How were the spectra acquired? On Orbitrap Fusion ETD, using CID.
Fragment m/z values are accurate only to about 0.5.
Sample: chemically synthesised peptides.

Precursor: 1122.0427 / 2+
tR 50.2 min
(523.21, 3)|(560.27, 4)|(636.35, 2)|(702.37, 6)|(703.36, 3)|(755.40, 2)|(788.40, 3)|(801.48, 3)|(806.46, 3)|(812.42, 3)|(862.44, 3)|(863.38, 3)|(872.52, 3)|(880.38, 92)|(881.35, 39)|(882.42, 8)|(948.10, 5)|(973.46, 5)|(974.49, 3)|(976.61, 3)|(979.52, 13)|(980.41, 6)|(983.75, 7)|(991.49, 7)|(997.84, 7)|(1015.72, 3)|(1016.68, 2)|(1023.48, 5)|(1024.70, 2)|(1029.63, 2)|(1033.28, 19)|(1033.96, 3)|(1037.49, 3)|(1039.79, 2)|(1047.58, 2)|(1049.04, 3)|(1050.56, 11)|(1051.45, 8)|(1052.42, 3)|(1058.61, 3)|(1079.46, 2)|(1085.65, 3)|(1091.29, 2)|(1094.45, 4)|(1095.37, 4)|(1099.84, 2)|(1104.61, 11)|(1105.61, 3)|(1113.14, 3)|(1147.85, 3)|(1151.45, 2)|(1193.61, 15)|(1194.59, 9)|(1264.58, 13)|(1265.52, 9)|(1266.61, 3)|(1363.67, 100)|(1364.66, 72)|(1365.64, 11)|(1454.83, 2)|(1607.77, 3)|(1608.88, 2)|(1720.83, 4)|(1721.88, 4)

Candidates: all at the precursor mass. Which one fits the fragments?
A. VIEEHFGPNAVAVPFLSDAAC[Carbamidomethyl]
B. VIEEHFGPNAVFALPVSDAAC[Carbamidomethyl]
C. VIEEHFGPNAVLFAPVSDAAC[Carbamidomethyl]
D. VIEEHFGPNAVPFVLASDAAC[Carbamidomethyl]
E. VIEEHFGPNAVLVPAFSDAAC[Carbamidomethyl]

Answer: A
Matched b and y ions per candidate: 17 for A, 11 for B, 11 for C, 12 for D and 12 for E.

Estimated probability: 0.99
Peaks accounted for: y5 at 523.21, y6 at 636.35, y8 at 880.38, y9 at 979.52, y10 at 1050.56, b6 at 755.40, b7 at 812.42, b9 at 1023.48, b10 at 1094.45, b11 at 1193.61, b12 at 1264.58, b13 at 1363.67, b15 at 1607.77, b16 at 1720.83, b20^2 at 1033.28, y8-H2O at 862.44, prec-H2O^2 at 1113.14, y8 M+1 at 881.35, y9 M+1 at 980.41, y10 M+1 at 1051.45, b11 M+1 at 1194.59, b12 M+1 at 1265.52, b13 M+1 at 1364.66, b15 M+1 at 1608.88, b16 M+1 at 1721.88